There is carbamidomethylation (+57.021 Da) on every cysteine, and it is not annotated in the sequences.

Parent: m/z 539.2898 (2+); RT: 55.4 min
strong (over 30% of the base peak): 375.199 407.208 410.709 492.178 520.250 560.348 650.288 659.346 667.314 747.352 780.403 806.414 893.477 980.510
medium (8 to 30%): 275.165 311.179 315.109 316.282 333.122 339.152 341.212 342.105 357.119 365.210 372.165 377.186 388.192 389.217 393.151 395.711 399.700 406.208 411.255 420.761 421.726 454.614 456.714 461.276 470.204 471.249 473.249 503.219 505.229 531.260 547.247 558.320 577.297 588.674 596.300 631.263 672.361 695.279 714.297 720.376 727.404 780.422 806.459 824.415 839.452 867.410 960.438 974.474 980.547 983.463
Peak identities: 275.165 is y2 +QK, 406.208 is y3 +M, 520.250 is y4 +N, 667.314 is y5 +F, 780.403 is y6 +L, 893.477 is y7 +L, 980.510 is y8 +S, 411.255 is b4, 558.320 is b5 +F, 672.361 is b6 +N, 503.219 is y4-NH3, 650.288 is y5-NH3, 375.199 is int LFN, 393.151 is int FNM
Sequences that fit: {"PSLLFNMQK": 0.99}
PTMs: none | Chemical formula: C49H80N12O13S | Calculated monoisotopic mass: 1076.5689 Da | Precursor error: -3.5 ppm | Precursor neutral mass: 1076.565 Da | Termini: one end was not made by the enzyme

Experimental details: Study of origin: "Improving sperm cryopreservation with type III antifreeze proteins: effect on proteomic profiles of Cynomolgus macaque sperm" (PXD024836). Recorded for this sample: organism: Macaca fascicularis; material: sperm. Proteolysis: trypsin. Instrument of acquisition: timsTOF Pro.